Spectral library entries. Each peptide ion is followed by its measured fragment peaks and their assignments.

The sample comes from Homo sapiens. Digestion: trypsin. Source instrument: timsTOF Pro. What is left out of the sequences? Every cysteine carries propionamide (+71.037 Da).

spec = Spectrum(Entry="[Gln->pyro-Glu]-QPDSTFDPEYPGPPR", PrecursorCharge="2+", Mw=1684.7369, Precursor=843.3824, msms={324.12: (126, "b3"), 352.20: (34, "y3-NH3"), 362.18: 42, 364.12: 36, 369.23: (29, "y3"), 383.16: (37, "a4"), 390.17: (31, "int. PEY"), 393.15: (30, "b4-H2O"), 411.16: (70, "b4"), 426.25: (58, "y4"), 451.18: (67, "int. DSTF"), 456.73: (28, "y8^2"), 457.26: 25, 466.19: 62, 467.18: 23, 476.18: 252, 484.21: (24, "a5"), 493.24: 28, 494.19: (519, "b5-H2O"), 512.20: (135, "b5"), 523.30: (999, "y5"), 572.29: 24, 592.23: 54, 595.25: 24, 613.26: 54, 631.27: (35, "a6"), 632.29: 28, 641.26: (272, "b6-H2O"), 659.27: (45, "b6"), 677.28: 29, 679.30: 40, 686.36: (190, "y6"), 728.30: 67, 736.34: 34, 738.27: 99, 756.28: (53, "b7-H2O"), 774.29: (256, "b7"), 777.34: 58, 810.89: 25, 812.36: 24, 814.41: 23, 815.40: (32, "y7"), 820.87: 27, 821.35: 25, 825.35: 37, 833.89: 23, 834.37: (66, "parent-H2O^2"), 864.37: 80, 878.40: 78, 907.36: 28, 912.46: (840, "y8"), 944.50: 30, 971.52: 34, 979.40: 54, 980.40: 57, 981.39: 23, 1000.39: (60, "b9"), 1002.49: 32, 1027.48: (269, "y9"), 1163.45: (63, "b10"), 1174.55: (164, "y10"), 1221.53: 22, 1275.60: (38, "y11"), 1276.62: 39})
Estimated confidence: 99%

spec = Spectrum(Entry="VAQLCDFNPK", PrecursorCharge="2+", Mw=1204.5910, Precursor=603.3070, msms={226.16: 51, 227.16: 57, 250.14: 49, 290.08: (78, "int. CD"), 299.17: (192, "b3"), 341.18: (119, "y3-NH3"), 355.16: 70, 358.21: (93, "y3"), 380.20: 52, 397.68: (67, "y6^2"), 399.17: 54, 399.20: 57, 403.16: (74, "int. LCD"), 409.17: 92, 412.25: (64, "b4"), 426.17: 47, 432.23: 48, 437.15: (72, "int. CDF"), 437.16: 85, 449.15: 47, 474.16: 61, 478.15: 46, 486.25: 46, 487.23: (70, "int. AQLC"), 505.28: (307, "y4"), 506.17: 65, 509.25: (125, "y8-H2O^2"), 509.75: 265, 514.20: 175, 533.31: 48, 534.17: 70, 551.19: (137, "int. CDFN"), 553.31: 226, 553.84: 66, 557.27: 47, 558.23: 59, 563.31: 55, 567.22: 57, 594.30: (81, "parent-H2O^2"), 595.30: 73, 595.83: 48, 620.30: (402, "y5"), 631.38: 151, 637.30: 49, 639.29: 68, 659.37: 149, 665.28: 49, 674.32: 100, 675.30: 72, 702.39: 51, 767.15: 51, 790.39: 48, 794.35: (999, "y6"), 796.44: 51, 848.42: 48, 862.43: 69, 863.36: 58, 907.43: (528, "y7"), 944.52: 51, 951.55: 59, 962.45: (55, "b8"), 1019.47: 130, 1035.49: (218, "y8"), 1106.52: (82, "y9")})
Estimated confidence: 99%